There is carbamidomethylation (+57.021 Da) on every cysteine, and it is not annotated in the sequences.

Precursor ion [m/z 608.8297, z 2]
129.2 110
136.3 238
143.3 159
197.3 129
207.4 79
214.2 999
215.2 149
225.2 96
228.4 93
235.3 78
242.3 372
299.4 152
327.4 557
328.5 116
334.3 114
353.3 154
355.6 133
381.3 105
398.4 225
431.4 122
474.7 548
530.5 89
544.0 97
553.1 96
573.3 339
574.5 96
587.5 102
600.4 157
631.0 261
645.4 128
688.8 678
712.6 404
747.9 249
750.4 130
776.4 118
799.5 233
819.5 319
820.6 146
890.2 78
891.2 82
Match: VNLAMDVGK[+43.0058]AR
ID confidence: probable, 90%
Alternative assignments: -
Modified residues: carbamylation on K9
Chemical formula: C50H89N17O16S
Theoretical neutral mass: 1215.6394 Da
Mass error: +4.5 ppm
Matched intensity: 51%
Backbone bonds with an ion: 6 of 10
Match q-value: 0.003
Protein match: Pyruvate kinase PKM (Pkm, P52480)
Organism: Mus musculus
Residues whose order the peaks leave open: V1-N2, G8-R11
Interpreted peaks: 197.3 b(2)-NH3 | 214.2 b(2) | 228.4 y(2)-H2O | 299.4 a(3) | 327.4 b(3) | 381.3 b(4)-NH3 | 398.4 b(4) | 474.7 y(4) | 573.3 y(5) | 574.5 y(5) isotope | 688.8 y(6) | 819.5 y(7) | 820.6 y(7) isotope

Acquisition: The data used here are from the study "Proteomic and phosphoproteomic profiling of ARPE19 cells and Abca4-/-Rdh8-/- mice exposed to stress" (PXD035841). Species in the dataset: Homo sapiens and Mus musculus. The peptides result from digestion with trypsin. Precursors were fragmented using HCD; instrument: Orbitrap Fusion Lumos. Fragment tolerance: 0.5 m/z.